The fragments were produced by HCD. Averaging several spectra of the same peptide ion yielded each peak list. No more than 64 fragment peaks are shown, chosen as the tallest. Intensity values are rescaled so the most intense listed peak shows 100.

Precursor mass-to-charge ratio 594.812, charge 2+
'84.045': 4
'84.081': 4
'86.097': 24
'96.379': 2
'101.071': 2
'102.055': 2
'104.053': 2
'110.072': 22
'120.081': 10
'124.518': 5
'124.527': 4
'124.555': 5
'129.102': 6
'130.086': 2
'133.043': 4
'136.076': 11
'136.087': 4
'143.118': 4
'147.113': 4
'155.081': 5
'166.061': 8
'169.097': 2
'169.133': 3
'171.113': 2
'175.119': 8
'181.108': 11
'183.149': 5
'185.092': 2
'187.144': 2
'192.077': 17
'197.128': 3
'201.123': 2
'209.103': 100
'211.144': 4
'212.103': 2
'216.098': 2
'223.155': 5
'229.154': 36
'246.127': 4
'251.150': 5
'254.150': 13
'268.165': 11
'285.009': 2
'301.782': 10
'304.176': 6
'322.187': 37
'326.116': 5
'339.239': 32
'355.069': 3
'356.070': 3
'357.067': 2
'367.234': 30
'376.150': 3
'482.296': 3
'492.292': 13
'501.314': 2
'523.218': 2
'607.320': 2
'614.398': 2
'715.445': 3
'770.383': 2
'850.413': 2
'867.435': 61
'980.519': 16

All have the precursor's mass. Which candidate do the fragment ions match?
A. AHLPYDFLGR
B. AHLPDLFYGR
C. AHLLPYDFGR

AHLPYDFLGR, listed as A. Matched fragment ions of the b and y series: 8 for A, 6 for B and 5 for C.

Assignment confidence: 99%
Fragment assignments:
86.097,imm. L/I
110.072,imm. H
120.081,imm. F
136.076,imm. Y
143.118,int LG-28
171.113,int LG
175.119,y_1
181.108,a_2
183.149,int LP-28
209.103,b_2
211.144,int LP
223.155,int HL-28
251.150,int HL
304.176,b_3-18
322.187,b_3
376.150,int PYD
492.292,y_4
523.218,int PYDF
607.320,y_5
770.383,y_6
850.413,y_7-17
867.435,y_7
980.519,y_8